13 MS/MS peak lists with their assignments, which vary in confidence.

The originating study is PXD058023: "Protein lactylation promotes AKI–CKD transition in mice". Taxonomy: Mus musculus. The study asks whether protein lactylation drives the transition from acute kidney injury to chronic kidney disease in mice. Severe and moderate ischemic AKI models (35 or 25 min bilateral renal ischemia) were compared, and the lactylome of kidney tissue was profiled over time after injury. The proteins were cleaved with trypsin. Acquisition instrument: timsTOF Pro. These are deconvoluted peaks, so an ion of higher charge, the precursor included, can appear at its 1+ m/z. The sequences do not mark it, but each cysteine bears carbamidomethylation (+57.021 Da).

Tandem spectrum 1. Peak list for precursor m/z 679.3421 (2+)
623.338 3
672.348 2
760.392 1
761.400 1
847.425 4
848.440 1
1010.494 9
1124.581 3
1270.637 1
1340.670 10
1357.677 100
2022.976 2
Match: SFLYSHFK[hydroxyisobutyryl]DK
ID confidence: speculative, 35%
Other contenders: none
Precursor neutral mass: 1356.670 Da
Peak assignments:
623.338 3 y4
672.348 2 n/a
760.392 1 y5
761.400 1 n/a
847.425 4 y6
848.440 1 n/a
1010.494 9 y7
1124.581 3 n/a
1270.637 1 y9
1340.670 10 n/a
1357.677 100 precursor
2022.976 2 n/a

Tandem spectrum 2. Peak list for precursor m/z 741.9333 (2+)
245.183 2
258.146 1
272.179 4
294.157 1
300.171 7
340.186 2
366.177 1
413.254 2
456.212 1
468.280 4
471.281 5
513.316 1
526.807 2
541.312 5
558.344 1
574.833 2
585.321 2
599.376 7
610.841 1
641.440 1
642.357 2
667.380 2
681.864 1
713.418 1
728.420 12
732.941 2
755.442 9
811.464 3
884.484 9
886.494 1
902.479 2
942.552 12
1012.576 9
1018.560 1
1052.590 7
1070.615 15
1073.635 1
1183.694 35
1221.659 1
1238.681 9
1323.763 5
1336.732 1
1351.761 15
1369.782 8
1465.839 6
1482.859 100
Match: LWLQK[hydroxyisobutyryl]EKPELL
ID confidence: good, 90%
Other contenders: none
Mass error: +1.8 ppm; Share of listed intensity explained: 92%; Bonds covered: 9 of 10; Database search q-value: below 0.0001; Taxon: Mus musculus; Precursor neutral mass: 1481.852 Da
Peak assignments:
245.183 2 y2
258.146 1 internal EK
272.179 4 a2
294.157 1 n/a
300.171 7 b2
340.186 2 internal PEL
366.177 1 n/a
413.254 2 b3
456.212 1 n/a
468.280 4 internal KPEL
471.281 5 y4
513.316 1 a4
526.807 2 y8-H2O^2+
541.312 5 b4
558.344 1 n/a
574.833 2 n/a
585.321 2 internal LQK[hydroxyisobutyryl]E
599.376 7 y5
610.841 1 b9-H2O^2+
641.440 1 n/a
642.357 2 internal WLQK[hydroxyisobutyryl]
667.380 2 b10-H2O^2+
681.864 1 n/a
713.418 1 n/a
728.420 12 y6
732.941 2 n/a
755.442 9 b5
811.464 3 n/a
884.484 9 b6
886.494 1 n/a
902.479 2 n/a
942.552 12 y7
1012.576 9 b7
1018.560 1 n/a
1052.590 7 y8-H2O
1070.615 15 y8
1073.635 1 n/a
1183.694 35 y9
1221.659 1 b9-NH3
1238.681 9 b9
1323.763 5 a10
1336.732 1 n/a
1351.761 15 b10
1369.782 8 y10
1465.839 6 n/a
1482.859 100 precursor

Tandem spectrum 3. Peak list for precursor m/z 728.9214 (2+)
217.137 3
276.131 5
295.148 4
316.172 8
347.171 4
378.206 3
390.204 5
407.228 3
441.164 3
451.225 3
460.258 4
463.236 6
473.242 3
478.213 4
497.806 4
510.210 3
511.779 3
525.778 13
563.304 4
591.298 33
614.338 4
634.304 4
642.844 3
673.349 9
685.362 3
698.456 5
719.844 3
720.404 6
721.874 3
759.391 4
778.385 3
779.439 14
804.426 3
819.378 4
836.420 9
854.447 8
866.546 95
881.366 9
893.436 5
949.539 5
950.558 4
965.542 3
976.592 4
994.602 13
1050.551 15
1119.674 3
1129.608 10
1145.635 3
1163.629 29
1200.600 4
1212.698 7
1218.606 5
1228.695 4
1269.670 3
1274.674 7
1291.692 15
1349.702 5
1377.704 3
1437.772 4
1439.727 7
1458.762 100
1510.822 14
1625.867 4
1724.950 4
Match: LMAFQPAPK[hydroxyisobutyryl]VIR
ID confidence: tentative, 40%
Other contenders: none
Precursor neutral mass: 1455.828 Da
Peak assignments:
217.137 3 a2
276.131 5 n/a
295.148 4 n/a
316.172 8 b3
347.171 4 internal AFQ
378.206 3 n/a
390.204 5 n/a
407.228 3 n/a
441.164 3 n/a
451.225 3 n/a
460.258 4 n/a
463.236 6 b4
473.242 3 n/a
478.213 4 internal MAFQ
497.806 4 y8^2+
510.210 3 n/a
511.779 3 n/a
525.778 13 n/a
563.304 4 a5
591.298 33 b5
614.338 4 n/a
634.304 4 n/a
642.844 3 n/a
673.349 9 n/a
685.362 3 n/a
698.456 5 y5
719.844 3 n/a
720.404 6 precursor-NH3^2+
721.874 3 n/a
759.391 4 b7
778.385 3 n/a
779.439 14 n/a
804.426 3 n/a
819.378 4 n/a
836.420 9 n/a
854.447 8 n/a
866.546 95 y7
881.366 9 n/a
893.436 5 n/a
949.539 5 n/a
950.558 4 n/a
965.542 3 n/a
976.592 4 n/a
994.602 13 y8
1050.551 15 n/a
1119.674 3 n/a
1129.608 10 n/a
1145.635 3 n/a
1163.629 29 n/a
1200.600 4 n/a
1212.698 7 y10
1218.606 5 n/a
1228.695 4 n/a
1269.670 3 n/a
1274.674 7 n/a
1291.692 15 n/a
1349.702 5 n/a
1377.704 3 n/a
1437.772 4 n/a
1439.727 7 n/a
1458.762 100 n/a
1510.822 14 n/a
1625.867 4 n/a
1724.950 4 n/a

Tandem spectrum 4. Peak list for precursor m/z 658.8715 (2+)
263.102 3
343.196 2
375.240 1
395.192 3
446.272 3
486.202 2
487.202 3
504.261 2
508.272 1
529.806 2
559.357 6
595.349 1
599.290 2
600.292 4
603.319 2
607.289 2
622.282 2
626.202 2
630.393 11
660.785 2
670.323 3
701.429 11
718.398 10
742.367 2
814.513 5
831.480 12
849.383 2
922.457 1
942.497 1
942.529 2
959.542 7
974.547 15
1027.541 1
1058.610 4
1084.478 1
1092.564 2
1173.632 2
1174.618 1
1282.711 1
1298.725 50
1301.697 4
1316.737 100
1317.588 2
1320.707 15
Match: QK[hydroxyisobutyryl]CLAALASLR
ID confidence: good, 85%
Other contenders: none
Mass error: +0.2 ppm; Share of listed intensity explained: 52%; Bonds covered: 7 of 10; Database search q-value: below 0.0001; Taxon: Mus musculus; Precursor neutral mass: 1315.728 Da
Peak assignments:
263.102 3 n/a
343.196 2 b2
375.240 1 y3
395.192 3 n/a
446.272 3 y4
486.202 2 b3-NH3
487.202 3 n/a
504.261 2 n/a
508.272 1 n/a
529.806 2 n/a
559.357 6 y5
595.349 1 n/a
599.290 2 b4-NH3
600.292 4 n/a
603.319 2 n/a
607.289 2 n/a
622.282 2 n/a
626.202 2 n/a
630.393 11 y6
660.785 2 n/a
670.323 3 b5-NH3
701.429 11 y7
718.398 10 n/a
742.367 2 n/a
814.513 5 y8
831.480 12 n/a
849.383 2 n/a
922.457 1 n/a
942.497 1 b8
942.529 2 n/a
959.542 7 n/a
974.547 15 y9
1027.541 1 n/a
1058.610 4 n/a
1084.478 1 n/a
1092.564 2 n/a
1173.632 2 n/a
1174.618 1 n/a
1282.711 1 n/a
1298.725 50 n/a
1301.697 4 n/a
1316.737 100 precursor
1317.588 2 n/a
1320.707 15 n/a

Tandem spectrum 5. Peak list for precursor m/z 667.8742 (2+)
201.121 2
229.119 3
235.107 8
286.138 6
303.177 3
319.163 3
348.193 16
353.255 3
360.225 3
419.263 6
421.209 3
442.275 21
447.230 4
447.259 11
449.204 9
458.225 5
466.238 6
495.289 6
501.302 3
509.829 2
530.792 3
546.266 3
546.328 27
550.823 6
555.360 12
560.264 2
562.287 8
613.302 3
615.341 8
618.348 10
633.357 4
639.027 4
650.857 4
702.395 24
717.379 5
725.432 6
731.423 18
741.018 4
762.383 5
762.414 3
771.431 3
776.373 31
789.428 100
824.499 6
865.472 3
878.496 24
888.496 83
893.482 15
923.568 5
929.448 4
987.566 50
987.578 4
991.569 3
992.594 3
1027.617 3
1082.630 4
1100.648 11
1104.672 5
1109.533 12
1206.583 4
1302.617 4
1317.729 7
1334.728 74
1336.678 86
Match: SFIVVSM[Oxidation]LPAVR
ID confidence: firm, 99%
Other contenders: none
Mass error: -6.7 ppm; Share of listed intensity explained: 51%; Bonds covered: 7 of 11; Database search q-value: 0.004; Taxon: Mus musculus; Precursor neutral mass: 1333.734 Da
Peak assignments:
201.121 2 n/a
229.119 3 n/a
235.107 8 b2
286.138 6 n/a
303.177 3 n/a
319.163 3 n/a
348.193 16 b3
353.255 3 n/a
360.225 3 internal FIV
419.263 6 a4
421.209 3 n/a
442.275 21 y4
447.230 4 n/a
447.259 11 b4
449.204 9 n/a
458.225 5 n/a
466.238 6 n/a
495.289 6 n/a
501.302 3 n/a
509.829 2 n/a
530.792 3 n/a
546.266 3 n/a
546.328 27 b5
550.823 6 y10^2+
555.360 12 y5
560.264 2 n/a
562.287 8 n/a
613.302 3 n/a
615.341 8 n/a
618.348 10 n/a
633.357 4 b6
639.027 4 n/a
650.857 4 n/a
702.395 24 y6
717.379 5 n/a
725.432 6 y7-CH4SO
731.423 18 n/a
741.018 4 n/a
762.383 5 b7-H2O
762.414 3 n/a
771.431 3 n/a
776.373 31 n/a
789.428 100 y7
824.499 6 y8-CH4SO
865.472 3 n/a
878.496 24 n/a
888.496 83 y8
893.482 15 b8
923.568 5 y9-CH4SO
929.448 4 n/a
987.566 50 y9
987.578 4 n/a
991.569 3 n/a
992.594 3 n/a
1027.617 3 n/a
1082.630 4 y10-H2O
1100.648 11 y10
1104.672 5 n/a
1109.533 12 n/a
1206.583 4 n/a
1302.617 4 n/a
1317.729 7 n/a
1334.728 74 n/a
1336.678 86 n/a

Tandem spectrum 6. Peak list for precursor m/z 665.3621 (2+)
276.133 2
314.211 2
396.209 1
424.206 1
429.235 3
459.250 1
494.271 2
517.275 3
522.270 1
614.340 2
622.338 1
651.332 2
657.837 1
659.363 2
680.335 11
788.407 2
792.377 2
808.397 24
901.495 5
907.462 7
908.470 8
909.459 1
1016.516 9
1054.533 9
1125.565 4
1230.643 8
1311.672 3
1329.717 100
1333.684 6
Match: VK[hydroxyisobutyryl]DLESLFHR
ID confidence: tentative, 40%
Other contenders: none
Precursor neutral mass: 1328.710 Da
Peak assignments:
276.133 2 n/a
314.211 2 b2
396.209 1 n/a
424.206 1 n/a
429.235 3 b3
459.250 1 y3
494.271 2 n/a
517.275 3 n/a
522.270 1 n/a
614.340 2 n/a
622.338 1 n/a
651.332 2 n/a
657.837 1 n/a
659.363 2 y5
680.335 11 n/a
788.407 2 y6
792.377 2 n/a
808.397 24 n/a
901.495 5 y7
907.462 7 n/a
908.470 8 n/a
909.459 1 n/a
1016.516 9 y8
1054.533 9 n/a
1125.565 4 n/a
1230.643 8 y9
1311.672 3 n/a
1329.717 100 precursor
1333.684 6 n/a

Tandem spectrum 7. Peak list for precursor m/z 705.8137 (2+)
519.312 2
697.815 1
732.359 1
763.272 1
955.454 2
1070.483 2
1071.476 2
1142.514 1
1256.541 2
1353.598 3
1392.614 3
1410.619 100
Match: GPDADCFEK[hydroxyisobutyryl]ASK
ID confidence: speculative, 35%
Other contenders: none
Precursor neutral mass: 1409.613 Da
Peak assignments:
519.312 2 y4
697.815 1 n/a
732.359 1 n/a
763.272 1 b7
955.454 2 y7
1070.483 2 y8
1071.476 2 n/a
1142.514 1 n/a
1256.541 2 y10
1353.598 3 y11
1392.614 3 n/a
1410.619 100 precursor

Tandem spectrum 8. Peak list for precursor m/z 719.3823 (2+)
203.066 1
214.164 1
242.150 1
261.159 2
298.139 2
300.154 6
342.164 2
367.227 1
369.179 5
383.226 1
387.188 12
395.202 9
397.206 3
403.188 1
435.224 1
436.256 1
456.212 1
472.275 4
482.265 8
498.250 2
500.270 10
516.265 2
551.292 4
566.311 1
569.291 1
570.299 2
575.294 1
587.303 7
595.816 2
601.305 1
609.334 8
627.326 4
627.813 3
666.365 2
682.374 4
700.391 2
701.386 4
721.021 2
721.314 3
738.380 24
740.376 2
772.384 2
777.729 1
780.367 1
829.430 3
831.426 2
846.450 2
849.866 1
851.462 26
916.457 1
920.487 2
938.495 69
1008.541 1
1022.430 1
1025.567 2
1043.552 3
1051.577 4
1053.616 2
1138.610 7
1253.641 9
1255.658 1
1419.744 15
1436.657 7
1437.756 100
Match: AIDSLSIEK[hydroxyisobutyryl]GYR
ID confidence: good, 90%
Other contenders: none
Mass error: -0.7 ppm; Share of listed intensity explained: 79%; Bonds covered: 8 of 11; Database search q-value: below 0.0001; Taxon: Mus musculus; Precursor neutral mass: 1436.750 Da
Peak assignments:
203.066 1 internal DS
214.164 1 n/a
242.150 1 n/a
261.159 2 n/a
298.139 2 n/a
300.154 6 b3
342.164 2 n/a
367.227 1 n/a
369.179 5 b4-H2O
383.226 1 n/a
387.188 12 b4
395.202 9 y3
397.206 3 n/a
403.188 1 n/a
435.224 1 internal K[hydroxyisobutyryl]GY
436.256 1 n/a
456.212 1 n/a
472.275 4 a5
482.265 8 b5-H2O
498.250 2 n/a
500.270 10 b5
516.265 2 n/a
551.292 4 n/a
566.311 1 n/a
569.291 1 b6-H2O
570.299 2 n/a
575.294 1 n/a
587.303 7 b6
595.816 2 n/a
601.305 1 n/a
609.334 8 y4
627.326 4 y10^2+
627.813 3 n/a
666.365 2 n/a
682.374 4 b7-H2O
700.391 2 b7
701.386 4 n/a
721.021 2 n/a
721.314 3 n/a
738.380 24 y5
740.376 2 n/a
772.384 2 n/a
777.729 1 n/a
780.367 1 n/a
829.430 3 b8
831.426 2 n/a
846.450 2 n/a
849.866 1 n/a
851.462 26 y6
916.457 1 n/a
920.487 2 y7-H2O
938.495 69 y7
1008.541 1 n/a
1022.430 1 n/a
1025.567 2 n/a
1043.552 3 b9
1051.577 4 y8
1053.616 2 n/a
1138.610 7 y9
1253.641 9 y10
1255.658 1 n/a
1419.744 15 n/a
1436.657 7 n/a
1437.756 100 precursor

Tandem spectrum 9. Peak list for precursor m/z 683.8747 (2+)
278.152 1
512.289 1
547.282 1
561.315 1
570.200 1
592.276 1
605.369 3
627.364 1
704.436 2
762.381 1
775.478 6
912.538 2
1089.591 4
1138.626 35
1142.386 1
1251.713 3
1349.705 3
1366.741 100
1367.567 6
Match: DLPEHAVLK[hydroxyisobutyryl]MK
ID confidence: good, 85%
Other contenders: none
Mass error: +1.6 ppm; Share of listed intensity explained: 92%; Bonds covered: 7 of 10; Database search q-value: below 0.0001; Taxon: Mus musculus; Precursor neutral mass: 1365.735 Da
Peak assignments:
278.152 1 y2
512.289 1 y8-H2O^2+
547.282 1 n/a
561.315 1 y9-NH3^2+
570.200 1 n/a
592.276 1 b5
605.369 3 y4
627.364 1 n/a
704.436 2 y5
762.381 1 b7
775.478 6 y6
912.538 2 y7
1089.591 4 b9
1138.626 35 y9
1142.386 1 n/a
1251.713 3 y10
1349.705 3 n/a
1366.741 100 precursor
1367.567 6 n/a

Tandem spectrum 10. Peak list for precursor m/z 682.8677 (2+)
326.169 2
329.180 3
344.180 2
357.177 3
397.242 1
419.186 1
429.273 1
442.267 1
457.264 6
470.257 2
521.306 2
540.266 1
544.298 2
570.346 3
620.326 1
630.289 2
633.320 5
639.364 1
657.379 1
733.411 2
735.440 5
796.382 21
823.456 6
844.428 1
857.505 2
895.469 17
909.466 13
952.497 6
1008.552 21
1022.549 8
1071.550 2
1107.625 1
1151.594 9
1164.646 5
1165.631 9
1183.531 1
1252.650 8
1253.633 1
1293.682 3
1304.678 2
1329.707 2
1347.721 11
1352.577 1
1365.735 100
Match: AEGVICK[hydroxyisobutyryl]QVFK
ID confidence: good, 90%
Other contenders: none
Mass error: +2.8 ppm; Share of listed intensity explained: 23%; Bonds covered: 8 of 10; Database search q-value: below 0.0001; Taxon: Mus musculus; Precursor neutral mass: 1363.721 Da
Peak assignments:
326.169 2 n/a
329.180 3 a4
344.180 2 n/a
357.177 3 b4
397.242 1 n/a
419.186 1 n/a
429.273 1 n/a
442.267 1 a5
457.264 6 n/a
470.257 2 b5
521.306 2 y4
540.266 1 n/a
544.298 2 n/a
570.346 3 n/a
620.326 1 n/a
630.289 2 b6
633.320 5 n/a
639.364 1 n/a
657.379 1 n/a
733.411 2 n/a
735.440 5 y5
796.382 21 n/a
823.456 6 n/a
844.428 1 b7
857.505 2 n/a
895.469 17 y6
909.466 13 n/a
952.497 6 n/a
1008.552 21 y7
1022.549 8 n/a
1071.550 2 b9
1107.625 1 y8
1151.594 9 n/a
1164.646 5 y9
1165.631 9 n/a
1183.531 1 n/a
1252.650 8 n/a
1253.633 1 n/a
1293.682 3 y10
1304.678 2 n/a
1329.707 2 n/a
1347.721 11 n/a
1352.577 1 n/a
1365.735 100 n/a

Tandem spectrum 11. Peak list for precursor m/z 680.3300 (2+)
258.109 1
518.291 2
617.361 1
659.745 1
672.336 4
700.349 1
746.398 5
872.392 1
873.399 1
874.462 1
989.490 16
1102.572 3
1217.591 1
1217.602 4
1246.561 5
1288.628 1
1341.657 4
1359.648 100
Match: ICK[hydroxyisobutyryl]GDHWTTR
ID confidence: tentative, 40%
Other contenders: none
Precursor neutral mass: 1358.645 Da
Peak assignments:
258.109 1 n/a
518.291 2 n/a
617.361 1 n/a
659.745 1 n/a
672.336 4 n/a
700.349 1 y5
746.398 5 n/a
872.392 1 y7
873.399 1 n/a
874.462 1 n/a
989.490 16 n/a
1102.572 3 n/a
1217.591 1 n/a
1217.602 4 n/a
1246.561 5 y9
1288.628 1 n/a
1341.657 4 n/a
1359.648 100 precursor

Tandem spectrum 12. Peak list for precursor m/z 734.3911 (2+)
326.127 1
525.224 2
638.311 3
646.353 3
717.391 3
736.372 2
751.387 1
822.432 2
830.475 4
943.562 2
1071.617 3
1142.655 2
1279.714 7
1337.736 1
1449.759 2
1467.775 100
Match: MGHAGAIIAGGK[Lactyl]GGAK
ID confidence: speculative, 35%
Other contenders: none
Precursor neutral mass: 1466.768 Da
Peak assignments:
326.127 1 b3
525.224 2 b6
638.311 3 b7
646.353 3 y7
717.391 3 y8
736.372 2 n/a
751.387 1 b8
822.432 2 b9
830.475 4 y9
943.562 2 y10
1071.617 3 y12
1142.655 2 y13
1279.714 7 y14
1337.736 1 n/a
1449.759 2 n/a
1467.775 100 precursor

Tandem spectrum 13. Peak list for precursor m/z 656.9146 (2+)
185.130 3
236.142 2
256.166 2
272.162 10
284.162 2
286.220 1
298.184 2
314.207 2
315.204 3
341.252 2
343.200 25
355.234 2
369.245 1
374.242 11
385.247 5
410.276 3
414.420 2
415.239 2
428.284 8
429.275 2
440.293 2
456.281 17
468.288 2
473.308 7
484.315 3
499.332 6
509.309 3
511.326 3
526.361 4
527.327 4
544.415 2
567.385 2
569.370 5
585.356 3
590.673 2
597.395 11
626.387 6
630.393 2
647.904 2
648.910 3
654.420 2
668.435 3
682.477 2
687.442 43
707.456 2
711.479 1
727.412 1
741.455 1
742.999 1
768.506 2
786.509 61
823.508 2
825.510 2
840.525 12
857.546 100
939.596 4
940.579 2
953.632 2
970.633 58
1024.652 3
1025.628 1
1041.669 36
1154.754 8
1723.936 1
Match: SALALAVK[hydroxyisobutyryl]VLNK
ID confidence: good, 90%
Other contenders: none
Mass error: +1.6 ppm; Share of listed intensity explained: 84%; Bonds covered: 8 of 11; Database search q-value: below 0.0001; Taxon: Mus musculus; Precursor neutral mass: 1311.815 Da
Peak assignments:
185.130 3 internal AL
236.142 2 n/a
256.166 2 internal ALA
272.162 10 b3
284.162 2 n/a
286.220 1 n/a
298.184 2 n/a
314.207 2 internal VK[hydroxyisobutyryl]
315.204 3 a4
341.252 2 n/a
343.200 25 b4
355.234 2 internal ALAV
369.245 1 n/a
374.242 11 y3
385.247 5 y6-NH3^2+
410.276 3 n/a
414.420 2 n/a
415.239 2 n/a
428.284 8 n/a
429.275 2 y7^2+
440.293 2 n/a
456.281 17 b5
468.288 2 n/a
473.308 7 y4
484.315 3 internal AVK[hydroxyisobutyryl]V
499.332 6 n/a
509.309 3 b6-H2O
511.326 3 n/a
526.361 4 internal VK[hydroxyisobutyryl]VL
527.327 4 b6
544.415 2 n/a
567.385 2 n/a
569.370 5 y10-NH3^2+
585.356 3 n/a
590.673 2 n/a
597.395 11 n/a
626.387 6 b7
630.393 2 n/a
647.904 2 precursor-H2O^2+
648.910 3 n/a
654.420 2 n/a
668.435 3 n/a
682.477 2 n/a
687.442 43 y5
707.456 2 n/a
711.479 1 n/a
727.412 1 n/a
741.455 1 n/a
742.999 1 n/a
768.506 2 n/a
786.509 61 y6
823.508 2 b8-NH3
825.510 2 n/a
840.525 12 b8
857.546 100 y7
939.596 4 b9
940.579 2 n/a
953.632 2 n/a
970.633 58 y8
1024.652 3 y9-NH3
1025.628 1 n/a
1041.669 36 y9
1154.754 8 y10
1723.936 1 n/a